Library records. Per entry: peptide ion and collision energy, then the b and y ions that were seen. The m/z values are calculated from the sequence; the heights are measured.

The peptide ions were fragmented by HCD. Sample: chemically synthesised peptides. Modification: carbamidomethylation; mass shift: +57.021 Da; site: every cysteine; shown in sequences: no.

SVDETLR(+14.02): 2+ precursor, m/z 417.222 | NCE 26
187.108 Th, 19 <b2>
189.135 Th, 4 <y1>
302.135 Th, 3 <b3>
302.219 Th, 2 <y2>
403.266 Th, 8 <y3>
532.309 Th, 12 <y4>
647.336 Th, 100 <y5>
746.404 Th, 1 <y6>

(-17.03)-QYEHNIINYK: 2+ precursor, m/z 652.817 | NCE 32
147.113 Th, 51 <y1>
275.103 Th, 4 <b2>
310.176 Th, 63 <y2>
384.669 Th, 2 <b6++>
424.219 Th, 50 <y3>
441.211 Th, 1 <b7++>
451.248 Th, 41 <y7++>
515.769 Th, 5 <y8++>
537.303 Th, 29 <y4>
541.204 Th, 39 <b4>
579.764 Th, 3 <b9++>
650.387 Th, 18 <y5>
655.247 Th, 100 <b5>
764.430 Th, 31 <y6>
768.331 Th, 85 <b6>
881.415 Th, 32 <b7>
901.489 Th, 9 <y7>
995.458 Th, 30 <b8>
1030.532 Th, 1 <y8>
1158.521 Th, 6 <b9>

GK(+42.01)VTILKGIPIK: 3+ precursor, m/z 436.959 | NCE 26
147.113 Th, 12 <y1>
228.134 Th, 34 <b2>
260.197 Th, 2 <y2>
327.203 Th, 5 <b3>
328.229 Th, 6 <y6++>
357.250 Th, 15 <y3>
384.771 Th, 5 <y7++>
420.271 Th, 1 <b8++>
428.250 Th, 2 <b4>
441.313 Th, 10 <y8++>
470.334 Th, 1 <y4>
476.813 Th, 1 <b9++>
491.837 Th, 32 <y9++>
525.340 Th, 1 <b10++>
527.355 Th, 15 <y5>
541.371 Th, 100 <y10++>
626.424 Th, 3 <y11++>
655.450 Th, 12 <y6>
768.534 Th, 11 <y7>
839.535 Th, 3 <b8>
881.618 Th, 7 <y8>
952.619 Th, 3 <b9>
982.666 Th, 2 <y9>

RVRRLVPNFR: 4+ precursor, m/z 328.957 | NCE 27
161.597 Th, 2 <y2++>
175.119 Th, 62 <y1>
190.131 Th, 30 <b4+++>
206.643 Th, 2 <b3++>
227.826 Th, 25 <b5+++>
260.849 Th, 18 <b6+++>
267.145 Th, 21 <y4++>
284.693 Th, 10 <b4++>
293.200 Th, 13 <b7+++>
322.187 Th, 97 <y2>
331.214 Th, 35 <b8+++>
341.235 Th, 3 <b5++>
380.237 Th, 6 <b9+++>
386.240 Th, 31 <y9+++>
390.769 Th, 9 <b6++>
436.230 Th, 100 <y3>
439.296 Th, 20 <b7++>
451.272 Th, 4 <y7++>
496.317 Th, 21 <b8++>
533.283 Th, 78 <y4>
569.851 Th, 3 <b9++>
632.352 Th, 10 <y5>
745.436 Th, 7 <y6>

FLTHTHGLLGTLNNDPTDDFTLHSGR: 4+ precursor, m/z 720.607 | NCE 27
175.119 Th, 2 <y1>
228.619 Th, 3 <y4++>
232.140 Th, 5 <y2>
261.160 Th, 10 <b2>
285.161 Th, 3 <y5++>
319.172 Th, 15 <y3>
335.685 Th, 2 <y6++>
362.207 Th, 2 <b3>
369.190 Th, 1 <b6++>
397.701 Th, 13 <b7++>
409.219 Th, 8 <y7++>
415.867 Th, 5 <y11+++>
431.243 Th, 1 <b12+++>
454.243 Th, 34 <b8++>
456.231 Th, 24 <y4>
466.733 Th, 6 <y8++>
499.266 Th, 2 <b4>
510.785 Th, 25 <b9++>
524.246 Th, 4 <y9++>
530.238 Th, 3 <y14+++>
539.296 Th, 15 <b10++>
567.932 Th, 4 <y15+++>
569.315 Th, 12 <y5>
574.770 Th, 5 <y10++>
577.965 Th, 1 <b16+++>
589.819 Th, 29 <b11++>
600.314 Th, 4 <b5>
601.615 Th, 1 <y16+++>
623.297 Th, 100 <y11++>
646.362 Th, 11 <b12++>
658.317 Th, 3 <y18+++>
670.363 Th, 14 <y6>
680.810 Th, 27 <y12++>
688.332 Th, 3 <b19+++>
696.012 Th, 1 <y19+++>
703.383 Th, 19 <b13++>
715.019 Th, 3 <y20+++>
737.373 Th, 6 <b6>
737.831 Th, 22 <y13++>
760.404 Th, 17 <b14++>
794.394 Th, 10 <b7>
794.853 Th, 50 <y14++>
817.432 Th, 11 <y7>
817.918 Th, 22 <b15++>
840.074 Th, 2 <y23+++>
851.395 Th, 17 <y15++>
866.444 Th, 1 <b16++>
873.756 Th, 10 <y24+++>
901.919 Th, 10 <y16++>
902.437 Th, 8 <b25+++>
907.478 Th, 17 <b8>
911.451 Th, 3 <y25+++>
916.968 Th, 3 <b17++>
930.430 Th, 25 <y17++>
932.458 Th, 9 <y8>
974.482 Th, 2 <b18++>
986.972 Th, 9 <y18++>
1020.562 Th, 11 <b9>
1031.995 Th, 4 <b19++>
1047.485 Th, 8 <y9>
1077.584 Th, 6 <b10>
1140.554 Th, 2 <y21++>
1148.533 Th, 5 <y10>
1178.632 Th, 4 <b11>
1245.586 Th, 17 <y11>
1291.716 Th, 3 <b12>
1360.613 Th, 2 <y12>
1405.759 Th, 1 <b13>
1474.656 Th, 1 <y13>
1634.828 Th, 1 <b15>

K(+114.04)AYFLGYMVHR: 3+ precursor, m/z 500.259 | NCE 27
175.119 Th, 34 <y1>
206.127 Th, 7 <y3++>
271.647 Th, 25 <y4++>
312.178 Th, 35 <y2>
314.182 Th, 22 <b2>
353.179 Th, 42 <y5++>
381.689 Th, 24 <y6++>
411.246 Th, 76 <y3>
438.231 Th, 10 <y7++>
477.246 Th, 21 <b3>
479.245 Th, 15 <b7++>
542.287 Th, 100 <y4>
593.297 Th, 30 <y9++>
624.314 Th, 58 <b4>
628.816 Th, 7 <y10++>
705.350 Th, 32 <y5>
737.398 Th, 25 <b5>
762.372 Th, 90 <y6>
794.420 Th, 51 <b6>
875.456 Th, 14 <y7>
957.483 Th, 26 <b7>
1088.523 Th, 9 <b8>

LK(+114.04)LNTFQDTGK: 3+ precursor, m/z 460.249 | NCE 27
147.113 Th, 7 <y1>
204.134 Th, 12 <y2>
274.637 Th, 3 <y5++>
292.182 Th, 1 <b4++>
305.182 Th, 30 <y3>
342.706 Th, 7 <b5++>
348.172 Th, 6 <y6++>
356.229 Th, 12 <b2>
398.695 Th, 1 <y7++>
416.240 Th, 1 <b6++>
420.209 Th, 38 <y4>
469.313 Th, 8 <b3>
512.259 Th, 4 <y9++>
548.267 Th, 100 <y5>
583.356 Th, 15 <b4>
684.404 Th, 52 <b5>
695.336 Th, 26 <y6>
796.384 Th, 7 <y7>
831.472 Th, 5 <b6>
910.427 Th, 2 <y8>
1023.511 Th, 1 <y9>

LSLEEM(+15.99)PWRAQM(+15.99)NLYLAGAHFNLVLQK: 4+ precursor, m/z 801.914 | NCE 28
147.113 Th, 29 <y1>
201.123 Th, 48 <b2>
244.166 Th, 10 <y4++>
275.171 Th, 19 <y2>
388.255 Th, 24 <y3>
431.263 Th, 10 <y7++>
443.250 Th, 10 <b4>
499.793 Th, 19 <y8++>
563.822 Th, 19 <y10++>
599.341 Th, 19 <y11++>
615.303 Th, 10 <b10++>
655.883 Th, 14 <y12++>
679.332 Th, 81 <b11++>
714.451 Th, 5 <y6>
735.065 Th, 5 <y19+++>
737.414 Th, 24 <y13++>
752.850 Th, 10 <b12++>
809.871 Th, 5 <b13++>
829.442 Th, 57 <y21+++>
850.978 Th, 10 <y15++>
861.519 Th, 14 <y7>
866.413 Th, 10 <b14++>
878.454 Th, 14 <y22+++>
921.468 Th, 33 <y23+++>
924.495 Th, 10 <y16++>
964.483 Th, 43 <y24+++>
988.525 Th, 14 <y17++>
998.578 Th, 19 <y8>
1002.177 Th, 24 <y25+++>
1024.043 Th, 10 <y18++>
1031.188 Th, 14 <y26+++>
1068.516 Th, 10 <b18++>
1069.615 Th, 10 <y9>
1126.637 Th, 19 <y10>
1172.564 Th, 14 <b20++>
1197.674 Th, 19 <y11>
1229.598 Th, 14 <b10>
1243.660 Th, 10 <y21++>
1310.758 Th, 14 <y12>
1357.657 Th, 100 <b11>
1359.662 Th, 33 <b23++>
1473.821 Th, 10 <y13>

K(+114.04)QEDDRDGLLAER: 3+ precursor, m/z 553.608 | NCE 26
175.119 Th, 7 <y1>
244.645 Th, 2 <y4++>
371.204 Th, 10 <b2>
375.199 Th, 8 <y3>
443.704 Th, 2 <b6++>
465.262 Th, 11 <y8++>
488.283 Th, 10 <y4>
501.218 Th, 10 <b7++>
522.775 Th, 100 <y9++>
529.729 Th, 3 <b8++>
580.289 Th, 10 <y10++>
586.271 Th, 9 <b9++>
615.273 Th, 26 <b4>
642.813 Th, 4 <b10++>
644.810 Th, 79 <y11++>
658.388 Th, 5 <y6>
708.839 Th, 30 <y12++>
730.300 Th, 2 <b5>
742.852 Th, 5 <b12++>

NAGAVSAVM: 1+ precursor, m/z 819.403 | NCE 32
150.058 Th, 1 <y1>
186.087 Th, 33 <b2>
243.109 Th, 47 <b3>
249.127 Th, 8 <y2>
314.146 Th, 100 <b4>
407.196 Th, 2 <y4>
413.214 Th, 17 <b5>
500.246 Th, 8 <b6>
571.283 Th, 12 <b7>
670.352 Th, 4 <b8>